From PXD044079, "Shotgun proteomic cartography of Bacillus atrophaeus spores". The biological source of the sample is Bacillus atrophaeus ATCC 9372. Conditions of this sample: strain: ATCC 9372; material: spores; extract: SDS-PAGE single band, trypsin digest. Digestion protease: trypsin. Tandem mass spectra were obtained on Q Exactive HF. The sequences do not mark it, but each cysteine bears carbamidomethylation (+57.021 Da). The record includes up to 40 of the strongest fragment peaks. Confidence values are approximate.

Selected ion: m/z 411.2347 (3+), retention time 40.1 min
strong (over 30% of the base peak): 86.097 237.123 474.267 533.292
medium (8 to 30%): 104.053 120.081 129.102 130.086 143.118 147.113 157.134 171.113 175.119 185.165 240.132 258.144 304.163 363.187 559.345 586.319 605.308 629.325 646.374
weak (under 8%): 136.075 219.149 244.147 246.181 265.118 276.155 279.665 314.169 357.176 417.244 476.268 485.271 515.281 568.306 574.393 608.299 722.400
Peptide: TKEGVAIGLSEK
Confidence: near certain
Calculated mass: 1230.6820 Da
Error: +0.2 ppm
Cleavages seen: 7 of 11
From protein: Glycerol-3-phosphate dehydrogenase (BATR1942_02250, A0ABM5LUL1)
Residues whose order the peaks leave open: T1-V5
Fragment annotation:
m/z 86.10: Imm-L/I
m/z 129.10: y1-H2O
m/z 130.09: y1-NH3
m/z 143.12: internal-VA-CO
m/z 147.11: y1
m/z 171.11: internal-VA
m/z 258.14: b5^2+
m/z 276.16: y2
m/z 357.18: internal-EGVA
m/z 363.19: y3
m/z 476.27: y4
m/z 515.28: b5
m/z 533.29: y5
m/z 568.31: b6-H2O
m/z 586.32: b6
m/z 646.37: y6